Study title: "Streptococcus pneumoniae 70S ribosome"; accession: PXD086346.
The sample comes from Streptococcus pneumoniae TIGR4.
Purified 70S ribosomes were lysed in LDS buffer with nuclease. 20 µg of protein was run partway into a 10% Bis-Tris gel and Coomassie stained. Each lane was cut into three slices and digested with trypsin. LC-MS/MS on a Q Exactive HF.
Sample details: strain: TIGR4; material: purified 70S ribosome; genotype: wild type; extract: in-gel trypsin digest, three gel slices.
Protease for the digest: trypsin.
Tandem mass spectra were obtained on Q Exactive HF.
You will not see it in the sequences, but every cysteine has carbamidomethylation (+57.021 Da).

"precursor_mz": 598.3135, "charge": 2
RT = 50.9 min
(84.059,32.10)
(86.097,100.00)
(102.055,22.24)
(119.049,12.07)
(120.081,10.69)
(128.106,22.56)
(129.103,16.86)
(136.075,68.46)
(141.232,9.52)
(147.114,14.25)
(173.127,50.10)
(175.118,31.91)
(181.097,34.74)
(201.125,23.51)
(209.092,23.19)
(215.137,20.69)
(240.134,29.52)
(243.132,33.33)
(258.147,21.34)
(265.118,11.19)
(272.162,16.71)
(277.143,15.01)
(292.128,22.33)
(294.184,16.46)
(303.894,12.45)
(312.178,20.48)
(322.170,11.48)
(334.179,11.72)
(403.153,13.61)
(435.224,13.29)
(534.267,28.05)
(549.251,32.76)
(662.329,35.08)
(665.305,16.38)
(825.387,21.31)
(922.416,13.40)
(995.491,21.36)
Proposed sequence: VTGLYLGTDEK
Match confidence: secure, 99%
Modified residues: none | Formula: C53H86N12O19 | Precursor error: -0.6 ppm | Share of listed intensity explained: 55% | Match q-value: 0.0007 | Source protein: Cell wall surface anchor family protein (SP_0462, A0A0H2UNT6) | Position in protein: 663-673 | Neutral mass: 1194.612 Da | Order taken from the database: V1-T2, G7-E10
Fragment matches:
86.10  immonium L/I
102.06  immonium E
129.10  y1-18
136.08  immonium Y
147.11  y1
173.13  a2
201.13  b2
240.13  b3-18
258.15  b3
272.16  TGL internal
334.18  GLY internal
435.22  TGLY internal
549.25  y5
662.33  y6
825.39  y7
995.49  y9